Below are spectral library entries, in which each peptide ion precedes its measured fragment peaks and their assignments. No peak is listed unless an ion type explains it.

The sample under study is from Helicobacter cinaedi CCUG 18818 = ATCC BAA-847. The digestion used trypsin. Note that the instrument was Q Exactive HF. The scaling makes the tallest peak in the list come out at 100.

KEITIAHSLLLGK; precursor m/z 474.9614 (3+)
110.072 40 imm H
129.102 100 y1-H2O
130.087 44 y1-NH3
147.113 52 y1
186.124 10 y2-H2O
204.134 30 y2
240.135 8 b2-H2O
258.145 6 b2
314.207 7 int. SLL
317.220 15 y3
384.243 11 y7++
430.303 15 y4
431.743 9 b8-H2O++
432.238 13 b8-NH3++
440.750 9 b8++
469.286 6 precursor-NH3+++
488.283 8 b9-H2O++
630.422 16 y6
767.480 13 y7
838.517 10 y8
Conf.: very high, 99%

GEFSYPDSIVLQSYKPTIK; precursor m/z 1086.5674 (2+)
120.081 51 imm F
129.102 16 y1-H2O
136.076 22 imm Y
147.113 6 y1
159.077 9 a2
187.071 35 b2
213.087 12 int. PD
217.097 7 int. FS-H2O
235.107 15 int. FS
277.118 10 int. EF
282.108 9 int. PDS-H2O
300.119 17 int. PDS
334.139 19 b3
376.150 9 int. YPD
393.176 6 a4
403.161 43 b4-H2O
413.203 20 int. PDSI
421.171 24 b4
440.288 11 y4-H2O
458.297 75 y4
512.272 22 int. PDSIV
556.243 10 a5
566.222 12 b5-H2O
584.236 6 b5
586.392 19 y5
625.356 11 int. PDSIVL
749.456 14 y6
794.946 35 y14++
836.489 32 y7
876.478 8 y15++
947.523 13 y8-NH3
964.547 23 y8
1077.633 42 y9
1176.696 44 y10
1376.823 11 y12
1588.895 100 y14
Conf.: very high, 99%

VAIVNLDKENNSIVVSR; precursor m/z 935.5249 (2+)
143.118 10 a2
171.113 35 b2
175.120 13 y1
214.119 22 int. VN
228.134 14 int. NL
244.131 7 int. DK
262.150 30 y2
284.197 70 b3
327.204 12 int. IVN
361.219 23 y3
383.267 12 b4
460.287 19 y4
497.305 11 b5
630.826 10 y11++
660.400 13 y6
678.359 10 y12-H2O++
687.361 12 y12++
744.397 15 y13++
774.451 16 y7
793.921 26 y14++
850.473 25 y15++
888.496 44 y8
927.010 19 precursor-NH3++
1017.533 56 y9
1145.635 71 y10
1260.652 100 y11
1373.718 35 y12
1470.760 12 y13-NH3
1487.790 50 y13
1586.828 23 y14
Conf.: very high, 99%